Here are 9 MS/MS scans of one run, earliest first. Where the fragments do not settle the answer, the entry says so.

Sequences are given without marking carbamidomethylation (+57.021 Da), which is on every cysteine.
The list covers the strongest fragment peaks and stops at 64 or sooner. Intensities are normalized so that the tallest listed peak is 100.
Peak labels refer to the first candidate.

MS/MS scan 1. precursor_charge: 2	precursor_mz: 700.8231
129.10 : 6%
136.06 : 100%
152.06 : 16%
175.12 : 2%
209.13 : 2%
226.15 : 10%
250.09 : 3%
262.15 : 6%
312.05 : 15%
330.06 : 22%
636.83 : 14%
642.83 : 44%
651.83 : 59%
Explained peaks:
175.12 → y1 +R
262.15 → y2 +S
226.15 → b2 +KP
209.13 → b2-NH3
651.83 → p-H3PO4 2+
Leading candidate: KPS[Phospho]DSLSVASSSR (prob. 30%); KPSDS[Phospho]LSVASSSR (prob. 20%); KPSDSLS[Phospho]VASSSR (prob. 15%); KPSDSLSVASS[Phospho]SR (prob. 15%)
Observed mass: 1399.632 Da

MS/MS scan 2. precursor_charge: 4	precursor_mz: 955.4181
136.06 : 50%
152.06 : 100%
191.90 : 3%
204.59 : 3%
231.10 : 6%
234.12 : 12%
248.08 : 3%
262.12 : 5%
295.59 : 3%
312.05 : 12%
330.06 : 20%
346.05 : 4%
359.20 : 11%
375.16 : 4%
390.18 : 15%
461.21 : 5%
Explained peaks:
359.20 → y3 +PSR
262.12 → b2 +NF
390.18 → b3 +Q
461.21 → b4 +A
234.12 → a2
Leading candidate: NFQAATESVPNSGNIHNGSLEQTEEPETSSHS[Phospho]PSR (prob. 25%); NFQAATESVPNSGNIHNGSLEQTEEPETSS[Phospho]HSPSR (prob. 5%); NFQAATESVPNSGNIHNGSLEQTEEPETS[Phospho]SHSPSR (prob. 5%)
Observed mass: 3817.643 Da

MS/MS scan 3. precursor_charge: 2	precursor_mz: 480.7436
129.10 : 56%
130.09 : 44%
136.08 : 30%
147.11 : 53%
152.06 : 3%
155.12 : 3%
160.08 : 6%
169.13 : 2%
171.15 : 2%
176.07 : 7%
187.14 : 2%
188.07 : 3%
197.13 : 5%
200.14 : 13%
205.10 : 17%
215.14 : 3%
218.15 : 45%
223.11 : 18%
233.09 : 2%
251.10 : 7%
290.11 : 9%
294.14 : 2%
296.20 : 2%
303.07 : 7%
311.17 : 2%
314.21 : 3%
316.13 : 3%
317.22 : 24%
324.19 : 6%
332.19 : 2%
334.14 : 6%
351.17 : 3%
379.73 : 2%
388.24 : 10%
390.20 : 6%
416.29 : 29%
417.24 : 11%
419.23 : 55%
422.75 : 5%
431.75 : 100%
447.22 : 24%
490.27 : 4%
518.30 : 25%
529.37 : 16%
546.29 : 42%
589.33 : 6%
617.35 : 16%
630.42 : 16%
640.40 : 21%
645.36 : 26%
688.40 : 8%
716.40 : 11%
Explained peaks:
147.11 → y1 +K
218.15 → y2 +A
317.22 → y3 +V
416.29 → y4 +V
529.37 → y5 +L
630.42 → y6 +T
129.10 → y1-H2O
130.09 → y1-NH3
200.14 → y2-H2O
388.24 → y7-H2O 2+
233.09 → b2-H3PO4
334.14 → b3-H3PO4
447.22 → b4-H3PO4
546.29 → b5-H3PO4
645.36 → b6-H3PO4
716.40 → b7-H3PO4
303.07 → a2
431.75 → p-H3PO4 2+
187.14 → internal TL-CO
197.13 → internal TL-H2O
215.14 → internal TL
296.20 → internal TLV-H2O
314.21 → internal TLV
136.08 → immonium Y
Leading candidate: S[Phospho]YTLVVAK (prob. 95%)
Mass error: -0.3 ppm | Matched intensity: 69% | Backbone bonds with an ion: 6 of 7 | Observed mass: 959.473 Da

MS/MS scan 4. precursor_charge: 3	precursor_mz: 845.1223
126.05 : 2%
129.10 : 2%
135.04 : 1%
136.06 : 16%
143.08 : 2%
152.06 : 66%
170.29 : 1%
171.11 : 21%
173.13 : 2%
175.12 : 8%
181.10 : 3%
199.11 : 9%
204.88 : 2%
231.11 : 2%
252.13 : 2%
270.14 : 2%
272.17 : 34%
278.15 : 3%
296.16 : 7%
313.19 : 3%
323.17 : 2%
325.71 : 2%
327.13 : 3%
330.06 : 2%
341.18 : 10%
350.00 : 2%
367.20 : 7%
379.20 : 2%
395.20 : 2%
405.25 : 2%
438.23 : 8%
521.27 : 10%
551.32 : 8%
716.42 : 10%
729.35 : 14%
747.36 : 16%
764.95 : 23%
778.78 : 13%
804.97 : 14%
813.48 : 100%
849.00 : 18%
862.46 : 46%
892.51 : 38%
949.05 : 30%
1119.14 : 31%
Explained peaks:
175.12 → y1 +R
272.17 → y2 +P
862.46 → y16 2+
199.11 → b2 +TP
296.16 → b3 +P
716.42 → y14-H3PO4 2+
764.95 → y15-H3PO4 2+
813.48 → y16-H3PO4 2+
849.00 → y17-H3PO4 2+
892.51 → y18-H3PO4 2+
949.05 → y19-H3PO4 2+
1119.14 → y23-H3PO4 2+
181.10 → b2-H2O
278.15 → b3-H2O
521.27 → b6-H2O
171.11 → a2
143.08 → internal AA
252.13 → internal PTA-H2O
270.14 → internal PTA
341.18 → internal PTAA
367.20 → internal PPTA
405.25 → internal PPPL
438.23 → internal PPTAA
551.32 → internal PPTAAL
Leading candidate: TPPTAALSAPPPLISTLGGRPVS[Phospho]PR (prob. 80%); TPPTAALSAPPPLIS[Phospho]TLGGRPVSPR (prob. 5%)
Observed mass: 2532.345 Da

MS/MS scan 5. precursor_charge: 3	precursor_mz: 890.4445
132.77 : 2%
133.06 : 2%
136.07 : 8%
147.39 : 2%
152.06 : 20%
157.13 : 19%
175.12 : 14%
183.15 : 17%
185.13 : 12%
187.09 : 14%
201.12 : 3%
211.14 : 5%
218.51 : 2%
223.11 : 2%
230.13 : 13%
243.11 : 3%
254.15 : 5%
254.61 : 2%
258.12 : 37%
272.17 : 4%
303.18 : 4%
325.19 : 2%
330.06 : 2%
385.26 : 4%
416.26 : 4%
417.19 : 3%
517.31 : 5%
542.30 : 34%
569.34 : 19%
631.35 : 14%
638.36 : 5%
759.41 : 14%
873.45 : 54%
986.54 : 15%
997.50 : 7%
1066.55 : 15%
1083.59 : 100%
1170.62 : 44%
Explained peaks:
175.12 → y1 +R
303.18 → y2 +Q
416.26 → y3 +L
517.31 → y4 +T
631.35 → y5 +N
759.41 → y6 +Q
873.45 → y7 +N
986.54 → y8 +I
1083.59 → y9 +P
542.30 → y9 2+
1170.62 → y10 +S
185.13 → b2 +AL
1066.55 → y9-NH3
254.15 → b3-H2O
157.13 → a2
183.15 → internal PI-CO
201.12 → internal LS
211.14 → internal PI
243.11 → internal NQ
325.19 → internal PIN
Leading candidate: ALSYAS[Phospho]LDKEDLLSPINQNTLQR (prob. 50%); ALS[Phospho]YASLDKEDLLSPINQNTLQR (prob. 40%); ALSY[Phospho]ASLDKEDLLSPINQNTLQR (prob. 5%)
Observed mass: 2668.312 Da

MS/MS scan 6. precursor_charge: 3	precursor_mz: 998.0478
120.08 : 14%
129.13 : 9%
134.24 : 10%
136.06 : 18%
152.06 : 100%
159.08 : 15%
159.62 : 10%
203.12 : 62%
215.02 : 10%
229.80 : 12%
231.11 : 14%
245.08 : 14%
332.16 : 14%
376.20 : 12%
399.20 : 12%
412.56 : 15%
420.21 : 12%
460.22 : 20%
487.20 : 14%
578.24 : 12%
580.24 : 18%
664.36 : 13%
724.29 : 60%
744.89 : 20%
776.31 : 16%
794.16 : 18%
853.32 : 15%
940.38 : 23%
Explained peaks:
420.21 → y4
580.24 → y5 +C
724.29 → y7 +GS
940.38 → y9 +SE
231.11 → b2 +MV
332.16 → b3 +T
460.22 → b5 +GA
203.12 → a2
487.20 → internal LEDE
Leading candidate: MVTGAVAS[Phospho]VLEDEATDTS[Phospho]DSEGSCGSEK (prob. 25%); MVTGAVAS[Phospho]VLEDEATDT[Phospho]SDSEGSCGSEK (prob. 20%); MVTGAVAS[Phospho]VLEDEAT[Phospho]DTSDSEGSCGSEK (prob. 10%); MVTGAVASVLEDEATDT[Phospho]S[Phospho]DSEGSCGSEK (prob. 10%)
Observed mass: 2991.122 Da

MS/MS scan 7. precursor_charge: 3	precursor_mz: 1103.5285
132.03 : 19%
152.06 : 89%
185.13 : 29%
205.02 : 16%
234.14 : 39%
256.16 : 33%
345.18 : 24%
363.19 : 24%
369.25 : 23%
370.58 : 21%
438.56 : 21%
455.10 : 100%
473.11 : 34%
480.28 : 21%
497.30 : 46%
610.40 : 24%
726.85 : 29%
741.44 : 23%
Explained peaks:
234.14 → y2 +SK
363.19 → y3 +E
185.13 → b2 +LA
256.16 → b3 +A
369.25 → b4 +L
497.30 → b5 +Q
610.40 → b6 +L
741.44 → b7 +M
345.18 → y3-H2O
480.28 → b5-NH3
Leading candidate: LAALQLMQQNASQLETPSSLENGGPS[Phospho]SLESK (prob. 50%); LAALQLMQQNASQLETPSSLENGGPSS[Phospho]LESK (prob. 20%); LAALQLMQQNASQLET[Phospho]PSSLENGGPSSLESK (prob. 10%)
Observed mass: 3307.564 Da

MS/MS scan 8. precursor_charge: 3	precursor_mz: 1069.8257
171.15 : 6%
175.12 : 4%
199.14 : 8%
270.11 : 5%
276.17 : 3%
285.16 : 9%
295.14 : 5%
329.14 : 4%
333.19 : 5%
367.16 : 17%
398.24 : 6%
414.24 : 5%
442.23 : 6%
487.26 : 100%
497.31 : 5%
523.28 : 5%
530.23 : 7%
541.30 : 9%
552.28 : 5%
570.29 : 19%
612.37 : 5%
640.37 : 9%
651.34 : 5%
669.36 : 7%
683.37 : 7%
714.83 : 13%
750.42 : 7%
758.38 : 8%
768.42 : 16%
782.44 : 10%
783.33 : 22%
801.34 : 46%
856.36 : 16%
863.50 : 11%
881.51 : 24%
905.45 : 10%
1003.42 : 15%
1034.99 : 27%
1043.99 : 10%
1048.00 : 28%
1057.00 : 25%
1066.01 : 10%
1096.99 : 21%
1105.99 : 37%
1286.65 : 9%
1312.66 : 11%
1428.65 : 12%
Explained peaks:
175.12 → y1 +R
276.17 → y2 +T
333.19 → y3 +G
487.26 → y5 +PG
856.36 → y8 +STT[Phospho]
1003.42 → y9 +F
1428.65 → y14
714.83 → y14 2+
199.14 → b2 +VV
541.30 → b6
640.37 → b7 +V
768.42 → b8 +Q
881.51 → b9 +L
570.29 → y6-H3PO4
758.38 → y8-H3PO4
905.45 → y9-H3PO4
523.28 → b6-H2O
750.42 → b8-H2O
863.50 → b9-H2O
171.15 → a2
612.37 → a7
270.11 → internal PGD
285.16 → internal GVQ
329.14 → internal GDGV
367.16 → internal PPGD
398.24 → internal GVQL
530.23 → internal PPGDY
Leading candidate: VVLGDGVQLPPGDYSTT[Phospho]PGGTLFSTT[Phospho]PGGTR (prob. 35%); VVLGDGVQLPPGDYS[Phospho]TTPGGTLFSTT[Phospho]PGGTR (prob. 25%); VVLGDGVQLPPGDYST[Phospho]TPGGTLFSTT[Phospho]PGGTR (prob. 10%); VVLGDGVQLPPGDY[Phospho]STTPGGTLFSTT[Phospho]PGGTR (prob. 10%)
Observed mass: 3206.455 Da

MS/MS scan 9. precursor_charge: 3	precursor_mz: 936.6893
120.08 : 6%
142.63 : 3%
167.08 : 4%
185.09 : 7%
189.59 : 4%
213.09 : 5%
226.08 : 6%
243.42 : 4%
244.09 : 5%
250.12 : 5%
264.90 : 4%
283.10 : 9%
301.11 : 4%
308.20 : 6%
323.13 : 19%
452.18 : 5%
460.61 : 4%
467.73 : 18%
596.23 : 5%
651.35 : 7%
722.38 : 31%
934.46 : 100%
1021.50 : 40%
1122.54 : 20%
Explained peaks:
651.35 → y5
722.38 → y6 +A
934.46 → y8 +PD
467.73 → y8 2+
1021.50 → y9 +S
1122.54 → y10 +T
323.13 → b3 +[Gln->pyro-Glu]-QPN
452.18 → b4 +E
596.23 → b6 +GS
167.08 → internal PS-H2O
185.09 → internal PS
213.09 → internal PD
226.08 → internal NE-H2O
244.09 → internal NE
283.10 → internal NEG-H2O
301.11 → internal NEG
120.08 → immonium F
Leading candidate: [Gln->pyro-Glu]-QPNEGSS[Phospho]S[Phospho]QEEEGPSTSPDAESLFR (prob. 25%); [Gln->pyro-Glu]-QPNEGSS[Phospho]SQEEEGPS[Phospho]TSPDAESLFR (prob. 20%); [Gln->pyro-Glu]-QPNEGSSS[Phospho]QEEEGPS[Phospho]TSPDAESLFR (prob. 20%); [Gln->pyro-Glu]-QPNEGS[Phospho]SS[Phospho]QEEEGPSTSPDAESLFR (prob. 5%)
Observed mass: 2807.046 Da

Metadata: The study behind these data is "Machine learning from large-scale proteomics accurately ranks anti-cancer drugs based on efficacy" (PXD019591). Organism: Homo sapiens. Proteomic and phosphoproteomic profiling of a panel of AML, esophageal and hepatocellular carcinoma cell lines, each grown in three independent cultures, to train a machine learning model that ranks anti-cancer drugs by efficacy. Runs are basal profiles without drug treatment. The sample: material: cancer cell line. Digestion: trypsin. The data come from Q Exactive Plus.